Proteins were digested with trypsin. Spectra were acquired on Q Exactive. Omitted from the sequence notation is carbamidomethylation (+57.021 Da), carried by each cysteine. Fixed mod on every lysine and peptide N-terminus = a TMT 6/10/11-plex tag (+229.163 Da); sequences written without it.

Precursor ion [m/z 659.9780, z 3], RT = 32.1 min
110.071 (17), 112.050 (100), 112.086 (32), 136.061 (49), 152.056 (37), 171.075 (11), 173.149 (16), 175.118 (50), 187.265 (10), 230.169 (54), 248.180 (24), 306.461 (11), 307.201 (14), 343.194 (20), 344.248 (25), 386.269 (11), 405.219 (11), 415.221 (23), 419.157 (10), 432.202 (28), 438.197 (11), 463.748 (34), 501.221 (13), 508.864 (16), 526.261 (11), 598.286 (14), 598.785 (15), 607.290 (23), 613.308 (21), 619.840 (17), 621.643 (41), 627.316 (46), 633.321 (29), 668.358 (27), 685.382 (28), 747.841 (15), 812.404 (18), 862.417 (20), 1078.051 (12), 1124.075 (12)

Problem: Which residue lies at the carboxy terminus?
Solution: Residue: arginine (R).

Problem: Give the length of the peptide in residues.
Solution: It contains 15 residues.

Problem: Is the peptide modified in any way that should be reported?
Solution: Yes, list phosphorylation on S12.

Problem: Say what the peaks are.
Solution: y1 = 175.118; y3 = 432.202; b1 = 386.269; b4 = 685.382; b4 2+ = 343.194; b6 2+ = 415.221; b7 2+ = 463.748; y4-H3PO4 = 501.221; y9-H3PO4 2+ = 526.261; y11-H3PO4 2+ = 598.286; y14-H3PO4 2+ = 747.841; b4-NH3 = 668.358; b6-NH3 = 812.404; precursor-H3PO4 3+ = 627.316; R-NH3 immonium = 112.086; tag ion = 230.169; y11-H3PO4 2+ M+1 = 598.785

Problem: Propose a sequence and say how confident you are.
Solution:
* RPSDSGPPAERS(+79.97)PCR, probability 99%

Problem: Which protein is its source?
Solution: Rhotekin (RTKN, Q9BST9), residues 104 to 118.